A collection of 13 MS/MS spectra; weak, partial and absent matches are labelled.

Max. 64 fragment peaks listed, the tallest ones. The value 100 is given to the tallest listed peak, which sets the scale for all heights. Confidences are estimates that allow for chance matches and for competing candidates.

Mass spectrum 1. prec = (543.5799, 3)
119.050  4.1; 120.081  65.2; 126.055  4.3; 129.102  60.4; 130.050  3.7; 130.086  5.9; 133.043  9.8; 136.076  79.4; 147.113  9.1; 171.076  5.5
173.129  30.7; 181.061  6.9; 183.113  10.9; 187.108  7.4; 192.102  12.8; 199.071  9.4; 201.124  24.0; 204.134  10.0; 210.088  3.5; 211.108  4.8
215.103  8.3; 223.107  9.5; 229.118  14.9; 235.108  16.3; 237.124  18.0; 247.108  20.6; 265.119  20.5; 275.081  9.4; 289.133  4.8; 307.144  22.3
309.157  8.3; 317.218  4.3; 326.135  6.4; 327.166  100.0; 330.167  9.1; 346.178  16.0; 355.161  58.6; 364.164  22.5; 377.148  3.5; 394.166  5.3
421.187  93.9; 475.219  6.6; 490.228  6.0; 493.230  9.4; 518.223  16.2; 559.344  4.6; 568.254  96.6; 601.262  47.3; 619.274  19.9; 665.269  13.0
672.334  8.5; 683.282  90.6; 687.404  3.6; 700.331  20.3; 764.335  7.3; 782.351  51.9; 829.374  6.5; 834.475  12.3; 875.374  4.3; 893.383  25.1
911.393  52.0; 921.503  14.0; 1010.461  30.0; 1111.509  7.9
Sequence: ES(-h2o)GVYTVEVDFGGC(cam)K, 0.30; ESGVYT(-h2o)VEVDFGGC(cam)K, 0.30; E(-h2o)SGVYTVEVDFGGC(cam)K, 0.30
Matched peaks (best match): 327.166 (a4), 568.254 (y5), 421.187 (y4), 683.282 (y6), 136.076 (imm. Y), 120.081 (imm. F), 129.102 (y1-H2O), 355.161 (b4), 911.393 (y8), 782.351 (y7), 601.262 (b6-H2O), 173.129 (int. TV-CO), 1010.461 (y9), 893.383 (y8-H2O), 201.124 (int. TV), 364.164 (y3), 307.144 (y2), 247.108 (int. YT-H2O), 265.119 (int. YT), 700.331 (b7-H2O), 619.274 (b6), 237.124 (int. YT-CO), 518.223 (b5), 229.118 (int. VE), 665.269 (y6-H2O), 183.113 (int. TV-H2O), 133.043 (imm. C(cam)), 199.071 (b2), 275.081 (int. GGC(cam)), 493.230 (int. YTVE), 330.167 (int. TVE), 147.113 (y1), 215.103 (int. VD), 1111.509 (y10), 187.108 (int. VD-CO), 764.335 (y7-H2O), 181.061 (b2-H2O), 829.374 (b8-H2O), 490.228 (a5), 130.086 (y1-NH3), 171.076 (a2), 211.108 (int. VE-H2O), 289.133 (y2-H2O), 377.148 (int. DFGG)

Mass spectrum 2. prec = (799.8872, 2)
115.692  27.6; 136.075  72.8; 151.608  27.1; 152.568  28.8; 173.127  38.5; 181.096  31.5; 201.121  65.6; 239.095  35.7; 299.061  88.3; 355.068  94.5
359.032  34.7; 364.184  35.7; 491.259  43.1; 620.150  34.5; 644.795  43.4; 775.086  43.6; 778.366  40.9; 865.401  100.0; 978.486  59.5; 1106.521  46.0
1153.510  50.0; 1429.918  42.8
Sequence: TVYEQISTAN(deam)TNTR, 0.85
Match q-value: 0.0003
Matched peaks: 865.401 (y8), 136.075 (imm. Y), 201.121 (b2), 978.486 (y9), 491.259 (y4), 778.366 (y7), 173.127 (a2), 364.184 (b3)

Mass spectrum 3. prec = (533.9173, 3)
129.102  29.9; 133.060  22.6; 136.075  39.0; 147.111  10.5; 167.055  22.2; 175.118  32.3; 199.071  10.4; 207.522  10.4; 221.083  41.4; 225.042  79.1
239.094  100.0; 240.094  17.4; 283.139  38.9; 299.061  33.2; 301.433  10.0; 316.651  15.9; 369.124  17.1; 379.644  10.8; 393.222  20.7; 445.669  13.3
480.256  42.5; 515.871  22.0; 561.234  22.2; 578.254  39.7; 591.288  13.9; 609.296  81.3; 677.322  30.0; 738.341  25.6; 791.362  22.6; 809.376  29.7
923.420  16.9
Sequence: KN(deam)GYNVNAEESAFR, 0.75; KNGYN(deam)VNAEESAFR, 0.20
Matched peaks (best match): 609.296 (y5), 480.256 (y4), 578.254 (b5), 136.075 (imm. Y), 283.139 (b3-H2O), 175.118 (y1), 677.322 (b6), 809.376 (y7), 738.341 (y6), 791.362 (b7), 561.234 (b5-NH3), 393.222 (y3), 923.420 (y8), 591.288 (y5-H2O)

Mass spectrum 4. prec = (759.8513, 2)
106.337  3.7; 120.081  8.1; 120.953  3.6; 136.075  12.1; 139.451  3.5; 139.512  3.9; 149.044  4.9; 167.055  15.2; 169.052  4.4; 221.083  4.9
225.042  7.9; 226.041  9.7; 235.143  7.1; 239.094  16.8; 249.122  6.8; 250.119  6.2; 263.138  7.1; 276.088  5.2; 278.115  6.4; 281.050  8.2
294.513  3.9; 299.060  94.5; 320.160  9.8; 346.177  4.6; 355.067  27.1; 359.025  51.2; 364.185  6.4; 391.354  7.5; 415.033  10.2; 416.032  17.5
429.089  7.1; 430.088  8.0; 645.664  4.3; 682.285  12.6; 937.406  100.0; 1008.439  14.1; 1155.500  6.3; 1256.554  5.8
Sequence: YVTFN(deam)PSAPGHDGR, 0.30
Matched peaks: 1008.439 (y10), 136.075 (imm. Y), 120.081 (imm. F), 263.138 (b2), 235.143 (a2), 364.185 (b3), 1155.500 (y11), 1256.554 (y12), 346.177 (b3-H2O)

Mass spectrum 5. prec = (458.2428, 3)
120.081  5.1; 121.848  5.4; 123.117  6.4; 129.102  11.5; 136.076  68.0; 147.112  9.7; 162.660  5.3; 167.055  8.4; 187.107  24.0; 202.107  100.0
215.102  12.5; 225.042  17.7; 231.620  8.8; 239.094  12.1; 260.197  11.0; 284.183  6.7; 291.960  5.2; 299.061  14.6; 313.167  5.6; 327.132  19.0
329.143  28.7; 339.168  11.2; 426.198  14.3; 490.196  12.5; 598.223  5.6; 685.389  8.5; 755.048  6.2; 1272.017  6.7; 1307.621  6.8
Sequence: N(deam)VNPVYYYVIK, 0.95
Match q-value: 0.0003
Matched peaks: 136.076 (imm. Y), 329.143 (b3), 187.107 (a2), 426.198 (b4), 215.102 (b2), 490.196 (int. YYY), 129.102 (y1-H2O), 260.197 (y2), 147.112 (y1), 685.389 (y5)

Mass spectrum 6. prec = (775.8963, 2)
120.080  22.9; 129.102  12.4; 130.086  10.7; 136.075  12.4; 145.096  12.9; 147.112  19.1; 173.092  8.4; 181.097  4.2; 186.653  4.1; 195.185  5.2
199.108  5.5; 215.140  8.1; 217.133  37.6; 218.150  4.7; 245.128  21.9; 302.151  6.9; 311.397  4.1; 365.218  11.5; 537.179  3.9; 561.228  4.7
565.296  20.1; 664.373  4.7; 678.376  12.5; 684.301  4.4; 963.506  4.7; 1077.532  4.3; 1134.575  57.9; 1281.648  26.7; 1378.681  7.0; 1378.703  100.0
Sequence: ATPFGND(cam)LLAEFAK, 0.75
Matched peaks: 1378.703 (y12), 1134.575 (y10), 217.133 (int. PF-CO), 1281.648 (y11), 120.080 (imm. F), 245.128 (int. PF), 565.296 (y5), 147.112 (y1), 145.096 (a2), 678.376 (y6), 129.102 (y1-H2O), 365.218 (y3), 130.086 (y1-NH3), 173.092 (b2), 302.151 (int. PFG), 199.108 (int. TP), 963.506 (y8), 218.150 (y2), 181.097 (int. TP-H2O)

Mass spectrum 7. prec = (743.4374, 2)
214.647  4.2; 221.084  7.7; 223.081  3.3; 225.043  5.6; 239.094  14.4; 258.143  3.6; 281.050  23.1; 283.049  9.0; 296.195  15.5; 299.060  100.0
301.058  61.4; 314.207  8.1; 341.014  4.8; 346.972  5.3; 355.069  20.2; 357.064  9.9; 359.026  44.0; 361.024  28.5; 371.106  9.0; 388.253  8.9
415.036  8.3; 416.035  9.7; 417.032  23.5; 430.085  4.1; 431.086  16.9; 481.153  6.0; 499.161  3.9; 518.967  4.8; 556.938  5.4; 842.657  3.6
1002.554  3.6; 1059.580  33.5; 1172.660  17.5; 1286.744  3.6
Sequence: ISLIGSN(deam)LWIIQK, 0.80
Matched peaks: 1059.580 (y9), 1172.660 (y10), 296.195 (b3-H2O), 388.253 (y3), 314.207 (b3), 1002.554 (y8), 258.143 (y2-NH3)

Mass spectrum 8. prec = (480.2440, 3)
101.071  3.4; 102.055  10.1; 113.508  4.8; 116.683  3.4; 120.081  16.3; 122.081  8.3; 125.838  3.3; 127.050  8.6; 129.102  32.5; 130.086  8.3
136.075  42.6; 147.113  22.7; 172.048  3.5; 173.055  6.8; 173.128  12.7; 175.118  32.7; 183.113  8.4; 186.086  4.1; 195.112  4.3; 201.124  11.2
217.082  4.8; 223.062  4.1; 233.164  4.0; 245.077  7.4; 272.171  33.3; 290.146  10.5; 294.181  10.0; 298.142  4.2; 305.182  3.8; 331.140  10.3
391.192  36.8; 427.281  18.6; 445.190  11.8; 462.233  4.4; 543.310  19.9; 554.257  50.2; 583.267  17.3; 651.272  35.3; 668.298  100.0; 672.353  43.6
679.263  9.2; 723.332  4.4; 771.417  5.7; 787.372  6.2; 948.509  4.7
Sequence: KVTVN(deam)EVNYTDR, 0.95
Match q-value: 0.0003
Matched peaks: 668.298 (y5), 554.257 (y4), 672.353 (b6), 136.075 (imm. Y), 391.192 (y3), 651.272 (y5-NH3), 175.118 (y1), 543.310 (b5), 173.128 (int. VT-CO), 445.190 (int. TVN(deam)E), 201.124 (int. VT), 290.146 (y2), 102.055 (imm. E), 183.113 (int. VT-H2O), 245.077 (int. N(deam)E), 771.417 (b7), 217.082 (int. TD)

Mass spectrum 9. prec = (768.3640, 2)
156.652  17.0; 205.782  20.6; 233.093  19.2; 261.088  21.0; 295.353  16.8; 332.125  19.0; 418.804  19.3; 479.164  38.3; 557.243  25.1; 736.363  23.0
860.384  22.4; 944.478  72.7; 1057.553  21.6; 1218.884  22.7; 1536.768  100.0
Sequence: M(diox)PAM(ox)LDAQNQLQK, 0.40
Matched peaks: 944.478 (y8), 479.164 (b4), 736.363 (precursor-CH4SO++), 1057.553 (y9), 261.088 (b2), 233.093 (a2), 332.125 (b3)

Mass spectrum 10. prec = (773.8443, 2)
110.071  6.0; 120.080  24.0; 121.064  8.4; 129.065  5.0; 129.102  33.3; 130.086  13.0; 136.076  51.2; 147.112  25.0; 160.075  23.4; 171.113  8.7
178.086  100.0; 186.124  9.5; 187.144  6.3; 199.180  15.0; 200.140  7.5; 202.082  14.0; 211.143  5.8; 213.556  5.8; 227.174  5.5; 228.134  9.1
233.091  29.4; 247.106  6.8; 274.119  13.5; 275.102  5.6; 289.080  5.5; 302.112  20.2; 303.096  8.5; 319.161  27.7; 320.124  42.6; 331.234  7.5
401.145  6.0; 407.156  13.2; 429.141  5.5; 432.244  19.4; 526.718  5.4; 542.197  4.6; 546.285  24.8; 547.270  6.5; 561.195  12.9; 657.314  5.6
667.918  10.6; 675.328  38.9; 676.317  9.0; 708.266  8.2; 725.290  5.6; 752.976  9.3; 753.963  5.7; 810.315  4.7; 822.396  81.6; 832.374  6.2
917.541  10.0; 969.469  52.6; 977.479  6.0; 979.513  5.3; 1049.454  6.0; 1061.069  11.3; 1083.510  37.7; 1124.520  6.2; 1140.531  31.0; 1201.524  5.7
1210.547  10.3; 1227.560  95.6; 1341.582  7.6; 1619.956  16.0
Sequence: (ac)-YNSGNFFENLGDK, 0.40
Matched peaks: 178.086 (a1), 1227.560 (y11), 822.396 (y7), 969.469 (y8), 136.076 (imm. Y), 320.124 (b2), 675.328 (y6), 1083.510 (y9), 129.102 (y1-H2O), 1140.531 (y10), 319.161 (y3), 147.112 (y1), 546.285 (y5), 120.080 (imm. F), 302.112 (b2-H2O), 432.244 (y4), 202.082 (int. NS), 407.156 (b3), 130.086 (y1-NH3), 561.195 (b5-NH3), 1210.547 (y11-NH3), 228.134 (int. NL), 171.113 (int. LG), 303.096 (b2-NH3), 708.266 (b6-NH3), 200.140 (int. NL-CO), 725.290 (b6), 657.314 (y6-H2O)

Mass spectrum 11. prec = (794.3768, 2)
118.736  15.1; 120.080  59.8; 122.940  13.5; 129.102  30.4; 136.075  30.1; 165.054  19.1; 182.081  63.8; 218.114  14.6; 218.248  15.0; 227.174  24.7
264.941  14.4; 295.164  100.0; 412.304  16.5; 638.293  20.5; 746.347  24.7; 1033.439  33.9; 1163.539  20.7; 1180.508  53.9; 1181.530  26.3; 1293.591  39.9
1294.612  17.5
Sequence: DKNGC(cam)GLSNSFLLY, 0.90
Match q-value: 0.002
Matched peaks: 295.164 (y2), 182.081 (y1), 120.080 (imm. F), 1180.508 (b11), 1293.591 (b12), 1033.439 (b10), 136.075 (imm. Y), 227.174 (int. LL), 638.293 (b12-H2O++)

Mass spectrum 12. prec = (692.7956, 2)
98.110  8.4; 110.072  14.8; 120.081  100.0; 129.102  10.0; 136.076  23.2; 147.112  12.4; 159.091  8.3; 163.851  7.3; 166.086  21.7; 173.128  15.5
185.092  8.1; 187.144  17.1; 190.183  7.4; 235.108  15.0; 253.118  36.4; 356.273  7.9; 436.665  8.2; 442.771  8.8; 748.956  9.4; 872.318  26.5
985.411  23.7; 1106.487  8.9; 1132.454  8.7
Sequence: TDM(ox)NHAGEIFSF, 0.80
Matched peaks: 120.081 (imm. F), 253.118 (y2), 872.318 (b8), 985.411 (b9), 166.086 (y1), 235.108 (y2-H2O), 110.072 (imm. H), 1132.454 (b10), 436.665 (b8++)

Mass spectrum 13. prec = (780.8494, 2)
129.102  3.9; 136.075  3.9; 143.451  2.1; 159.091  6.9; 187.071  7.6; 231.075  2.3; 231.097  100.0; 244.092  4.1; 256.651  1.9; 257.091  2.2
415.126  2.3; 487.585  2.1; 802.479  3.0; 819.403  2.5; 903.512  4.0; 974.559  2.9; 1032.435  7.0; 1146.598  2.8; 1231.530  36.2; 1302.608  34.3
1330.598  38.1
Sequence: WSVSGDREDAAGVPD, 0.60
Matched peaks: 231.097 (y2), 1330.598 (b13), 1231.530 (b12), 1302.608 (a13), 187.071 (int. DA), 1032.435 (b9), 159.091 (imm. W)

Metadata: organism=Flavobacterium johnsoniae. The study asks which PorP/SprF-like shuttle proteins recognize Type B C-terminal domains (CTDs) of type IX secretion substrates in Flavobacterium johnsoniae. Strains producing sfGFP fused to various CTDs, or periplasmic sfGFP as a control, were cross-linked and anti-GFP pull-downs were analysed by label-free quantitative proteomics, with three biological replicates each injected three times. Protease: trypsin. Measurements were performed with Q Exactive Plus as the instrument. Processing: isotope clusters collapsed and converted to charge 1; other peaks left as measured.